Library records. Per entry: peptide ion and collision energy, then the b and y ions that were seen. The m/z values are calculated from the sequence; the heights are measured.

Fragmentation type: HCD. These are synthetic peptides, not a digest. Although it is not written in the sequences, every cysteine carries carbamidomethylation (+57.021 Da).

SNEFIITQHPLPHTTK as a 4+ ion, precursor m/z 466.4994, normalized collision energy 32
147.113 0.16 y1
202.082 0.56 b2
248.160 0.15 y2
292.164 0.05 y5²⁺
331.125 0.17 b3
349.208 0.23 y3
387.212 0.05 y10³⁺
397.232 0.07 y7²⁺
424.907 0.05 y11³⁺
465.761 0.39 y8²⁺
478.193 0.04 b4
486.267 0.08 y4
529.791 0.04 y9²⁺
580.315 0.66 y10²⁺
583.320 0.70 y5
636.857 0.62 y11²⁺
693.399 0.15 y12²⁺
696.404 0.07 y6
793.457 1.00 y7
930.516 0.18 y8
1159.622 0.04 y10

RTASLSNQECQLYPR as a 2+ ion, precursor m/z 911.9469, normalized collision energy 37
175.119 0.55 y1
272.172 1.00 y2
329.193 0.20 b3
429.725 0.13 b8²⁺
435.235 0.32 y3
494.246 0.20 b9²⁺
529.309 0.23 b5
548.319 0.16 y4
574.262 0.07 b10²⁺
616.341 0.23 b6
676.378 0.13 y5
730.384 0.37 b7
836.408 0.55 y6
858.443 0.33 b8
965.451 0.12 y7
987.485 0.61 b9
1147.516 0.22 b10
1207.552 0.16 y9
1275.575 0.29 b11
1294.584 0.46 y10
1388.659 0.28 b12
1407.669 0.21 y11
1494.701 0.10 y12
1551.722 0.23 b13
1565.738 0.27 y13
1666.785 0.26 y14

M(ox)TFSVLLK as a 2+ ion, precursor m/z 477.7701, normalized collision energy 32
147.113 0.62 y1
249.090 0.34 b2
260.197 0.59 y2
353.729 0.06 y6²⁺
373.281 0.46 y3
396.159 0.08 b3
472.349 0.23 y4
559.381 1.00 y5
706.450 0.94 y6
807.497 0.29 y7